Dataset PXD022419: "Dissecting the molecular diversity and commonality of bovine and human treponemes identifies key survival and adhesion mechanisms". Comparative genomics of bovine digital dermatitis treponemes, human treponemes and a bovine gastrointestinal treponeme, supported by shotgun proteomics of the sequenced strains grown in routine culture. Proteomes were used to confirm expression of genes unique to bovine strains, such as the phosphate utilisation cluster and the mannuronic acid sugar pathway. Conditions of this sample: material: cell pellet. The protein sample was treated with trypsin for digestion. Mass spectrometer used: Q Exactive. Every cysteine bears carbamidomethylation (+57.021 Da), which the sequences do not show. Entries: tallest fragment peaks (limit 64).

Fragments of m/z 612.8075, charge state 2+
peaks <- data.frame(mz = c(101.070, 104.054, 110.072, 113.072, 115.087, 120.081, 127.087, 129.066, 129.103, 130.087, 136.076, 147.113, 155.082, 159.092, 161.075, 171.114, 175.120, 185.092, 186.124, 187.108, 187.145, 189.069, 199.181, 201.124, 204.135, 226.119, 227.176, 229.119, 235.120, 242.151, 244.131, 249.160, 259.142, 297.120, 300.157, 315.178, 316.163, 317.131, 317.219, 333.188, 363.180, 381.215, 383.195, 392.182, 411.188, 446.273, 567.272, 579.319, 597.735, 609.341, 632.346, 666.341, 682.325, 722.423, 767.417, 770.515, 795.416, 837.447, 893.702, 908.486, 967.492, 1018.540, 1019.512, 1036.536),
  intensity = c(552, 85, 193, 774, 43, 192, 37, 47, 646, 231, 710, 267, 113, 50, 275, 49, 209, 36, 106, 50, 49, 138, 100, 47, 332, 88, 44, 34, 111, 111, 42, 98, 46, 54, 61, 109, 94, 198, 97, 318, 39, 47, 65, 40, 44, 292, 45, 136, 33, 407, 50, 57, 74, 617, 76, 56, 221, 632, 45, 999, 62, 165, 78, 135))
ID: GMQADLYIGTR, probability 0.99
Mods: none
Formula: C52H85N15O17S
Calculated monoisotopic mass: 1223.5969 Da
Precursor mass error: +2.9 ppm
Backbone bonds with an ion: 8 of 10
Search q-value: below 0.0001
Precursor neutral mass: 1223.600 Da
Fragment annotation: 101.070 imm Q, 104.054 imm M, 136.076 imm Y, 161.075 a2+, 171.114 internal-IG, 175.120 y1+, 189.069 b2+, 201.124 internal-DL-CO, 229.119 internal-DL, 259.142 y2-NH3+, 300.157 internal-ADL, 315.178 y3-H2O+, 316.163 y3-NH3+, 317.131 b3+, 333.188 y3+, 392.182 internal-DLY, 446.273 y4+, 609.341 y5+, 722.423 y6+, 837.447 y7+, 908.486 y8+, 1018.540 y9-H2O+, 1019.512 y9-NH3+, 1036.536 y9+